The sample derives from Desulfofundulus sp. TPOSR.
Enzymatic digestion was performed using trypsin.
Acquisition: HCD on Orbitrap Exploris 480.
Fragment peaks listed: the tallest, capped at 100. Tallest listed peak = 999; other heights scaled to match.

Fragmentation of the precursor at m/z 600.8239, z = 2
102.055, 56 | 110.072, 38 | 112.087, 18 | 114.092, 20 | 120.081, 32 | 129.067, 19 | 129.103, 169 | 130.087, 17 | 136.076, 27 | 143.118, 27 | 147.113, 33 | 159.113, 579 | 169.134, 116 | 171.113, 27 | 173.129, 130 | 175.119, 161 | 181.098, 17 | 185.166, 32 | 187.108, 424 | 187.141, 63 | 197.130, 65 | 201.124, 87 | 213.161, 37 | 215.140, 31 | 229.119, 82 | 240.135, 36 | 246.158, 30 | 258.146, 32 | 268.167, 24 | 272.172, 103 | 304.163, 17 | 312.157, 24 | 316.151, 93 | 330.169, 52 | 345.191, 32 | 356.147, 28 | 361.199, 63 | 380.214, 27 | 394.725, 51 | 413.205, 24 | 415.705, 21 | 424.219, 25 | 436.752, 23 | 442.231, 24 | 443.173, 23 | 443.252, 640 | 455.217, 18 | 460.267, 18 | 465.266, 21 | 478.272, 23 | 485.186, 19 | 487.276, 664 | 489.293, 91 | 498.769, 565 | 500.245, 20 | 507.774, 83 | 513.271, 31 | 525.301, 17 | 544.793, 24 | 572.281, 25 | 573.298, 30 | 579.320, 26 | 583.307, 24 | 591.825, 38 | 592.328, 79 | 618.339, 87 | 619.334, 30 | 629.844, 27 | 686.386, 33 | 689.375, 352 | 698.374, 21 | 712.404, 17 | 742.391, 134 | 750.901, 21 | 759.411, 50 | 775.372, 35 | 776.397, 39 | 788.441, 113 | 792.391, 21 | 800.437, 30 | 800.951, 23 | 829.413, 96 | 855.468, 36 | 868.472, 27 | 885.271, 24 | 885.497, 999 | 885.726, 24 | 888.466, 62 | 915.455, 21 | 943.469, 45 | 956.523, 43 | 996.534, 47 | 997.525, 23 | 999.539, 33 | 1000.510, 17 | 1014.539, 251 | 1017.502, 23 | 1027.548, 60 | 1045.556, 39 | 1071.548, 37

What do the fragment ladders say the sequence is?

Charge 2+ and m/z 600.8239 put the neutral mass of the precursor at 1199.633 Da.

y series, read from the C-terminus, beginning at water plus a proton (19.018):
y1 175.119: +156.101 = R
y2 361.199: +186.080 = W
y3 489.293: +128.094 = K
y4 618.339: +129.046 = E
y5 689.375: +71.036 = A
y6 788.441: +99.066 = V
y7 885.497: +97.056 = P
y8 1014.539: +129.042 = E
Whole peptide (MH+) minus the last y ion: 186.10 = a gap that could be S + V

b ions: N-terminus first, starting mass one proton (1.007):
b2 187.108: +186.101 = a gap that could be S + V
b3 316.151: +129.043 = E
b4 413.205: +97.054 = P
b6 583.307: +170.102 = a gap that could be A + V, or G + L/I

From these steps alone: [186.101 Da]EPVAEKWR.

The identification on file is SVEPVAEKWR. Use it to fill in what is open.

SV accounts for the 186.101 gap (calc. 186.100).
The peptide's calculated mass is 1199.630 Da.

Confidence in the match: high
Fragment annotation: 175.119 -> y1 +R | 361.199 -> y2 +W | 489.293 -> y3 +K | 618.339 -> y4 +E | 689.375 -> y5 +A | 345.191 -> y5²⁺ | 788.441 -> y6 +V | 394.725 -> y6²⁺ | 885.497 -> y7 +P | 443.252 -> y7²⁺ | 1014.539 -> y8 +E | 507.774 -> y8²⁺ | 187.108 -> b2 +SV | 316.151 -> b3 +E | 413.205 -> b4 +P | 583.307 -> b6 +VA | 868.472 -> y7-NH3 | 996.534 -> y8-H2O | 498.769 -> y8-H2O²⁺ | 159.113 -> a2 | 591.825 -> p-H2O²⁺ | 143.118 -> int VA-CO | 169.134 -> int PV-CO | 171.113 -> int VA | 197.130 -> int PV | 201.124 -> int VE-CO | 229.119 -> int VE | 240.135 -> int EK-H2O | 258.146 -> int EK | 268.167 -> int PVA | 525.301 -> int PVAEK | 102.055 -> immonium E | 112.087 -> immonium R-NH3